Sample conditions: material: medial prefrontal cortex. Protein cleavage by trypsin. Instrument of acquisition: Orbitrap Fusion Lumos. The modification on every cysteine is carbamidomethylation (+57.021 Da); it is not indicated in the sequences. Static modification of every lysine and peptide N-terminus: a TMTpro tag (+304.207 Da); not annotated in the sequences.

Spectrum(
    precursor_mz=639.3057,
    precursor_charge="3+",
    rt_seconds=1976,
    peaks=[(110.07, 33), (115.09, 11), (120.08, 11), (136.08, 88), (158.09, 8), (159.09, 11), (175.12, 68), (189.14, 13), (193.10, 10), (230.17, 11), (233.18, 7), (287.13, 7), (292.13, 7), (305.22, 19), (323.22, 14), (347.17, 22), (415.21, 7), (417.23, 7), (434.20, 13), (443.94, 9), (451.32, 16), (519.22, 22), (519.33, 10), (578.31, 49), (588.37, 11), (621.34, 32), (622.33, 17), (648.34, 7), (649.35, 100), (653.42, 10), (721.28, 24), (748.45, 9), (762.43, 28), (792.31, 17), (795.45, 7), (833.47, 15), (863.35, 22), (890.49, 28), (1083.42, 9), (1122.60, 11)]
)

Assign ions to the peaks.
175.12 = y1 | 347.17 = y3 | 519.22 = y5 | 721.28 = y7 | 792.31 = y8 | 863.35 = y9 | 1083.42 = y11 | 578.31 = b3 | 649.35 = b4 | 762.43 = b5 | 833.47 = b6 | 890.49 = b7 | 158.09 = y1-NH3 | 292.13 = int(AGY) | 136.08 = Y immonium | 305.22 = tag ion

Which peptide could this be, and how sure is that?
SADALAGYAASDGDGDR
ID confidence: 99%